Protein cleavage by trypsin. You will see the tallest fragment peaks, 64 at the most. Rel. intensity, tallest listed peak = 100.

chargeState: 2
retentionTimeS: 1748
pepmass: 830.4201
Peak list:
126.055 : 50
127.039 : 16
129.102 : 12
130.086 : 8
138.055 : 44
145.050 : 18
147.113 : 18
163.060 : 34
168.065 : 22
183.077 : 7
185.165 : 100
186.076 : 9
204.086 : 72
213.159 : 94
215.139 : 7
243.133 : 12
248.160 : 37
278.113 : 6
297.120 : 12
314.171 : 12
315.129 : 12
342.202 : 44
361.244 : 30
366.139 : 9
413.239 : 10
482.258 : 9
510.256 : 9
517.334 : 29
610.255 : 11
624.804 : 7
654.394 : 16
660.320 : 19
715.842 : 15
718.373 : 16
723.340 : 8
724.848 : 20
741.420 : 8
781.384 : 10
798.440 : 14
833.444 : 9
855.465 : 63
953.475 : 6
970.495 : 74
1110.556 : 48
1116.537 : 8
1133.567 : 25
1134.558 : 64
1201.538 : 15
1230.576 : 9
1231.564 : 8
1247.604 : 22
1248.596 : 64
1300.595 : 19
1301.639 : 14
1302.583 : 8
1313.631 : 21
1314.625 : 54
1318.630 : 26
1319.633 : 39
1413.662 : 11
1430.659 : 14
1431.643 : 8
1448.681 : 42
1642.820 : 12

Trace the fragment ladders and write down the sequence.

The precursor ion at m/z 830.4201 carries charge 2+, so its neutral mass is 1658.826 Da.

y ions: C-terminus first, starting mass water plus a proton (19.018):
y1 147.113: +128.095 = K
y2 248.160: +101.047 = T
y3 361.244: +113.084 = L/I
y? 517.334: +156.090 = possibly R, or G + V (order not shown)
y? 654.394: +137.060 = H
y? 741.420: +87.026 = S
y? 798.440: +57.020 = G
y? 855.465: +57.025 = G
y? 970.495: +115.030 = D
y? 1133.567: +163.072 = Y
y? 1247.604: +114.037 = N
y? 1318.630: +71.026 = A
Last y ion to MH+: 341.20 = an unassigned stretch

The b ions, taken from the N-terminus, build up from a proton (1.007):
b2 213.159: +212.152 = possibly L/I + V (order not shown)
b3 342.202: +129.043 = E
b4 413.239: +71.037 = A

Result: <gap 212.152>EANYDGGSH<gap 156.090>LTK, incomplete where a mass is shown. L = Leu or Ile.

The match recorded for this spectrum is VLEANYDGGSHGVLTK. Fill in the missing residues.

- VL: calculated 212.152, observed 212.152
- GV: calculated 156.090, observed 156.090
The whole peptide comes to 1658.826 Da, against 1658.826 measured.

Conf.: 0.99
Assignments: y1-H2O at 129.102; y1-NH3 at 130.086; y1 at 147.113; a2 at 185.165; b2 at 213.159; internal-LT at 215.139; internal-LE at 243.133; y2 at 248.160; internal-NY at 278.113; internal-EAN-H2O at 297.120; internal-LEA at 314.171; internal-EAN at 315.129; b3 at 342.202; y3 at 361.244; b4 at 413.239; b5-NH3 at 510.256; y5 at 517.334; y6 at 654.394; y7 at 741.420; y8 at 798.440; y9 at 855.465; y10-NH3 at 953.475; y10 at 970.495; y11-NH3 at 1116.537; y11 at 1133.567; y12-NH3 at 1230.576; y12 at 1247.604; y13 at 1318.630; y13+i at 1319.633; y14-NH3 at 1430.659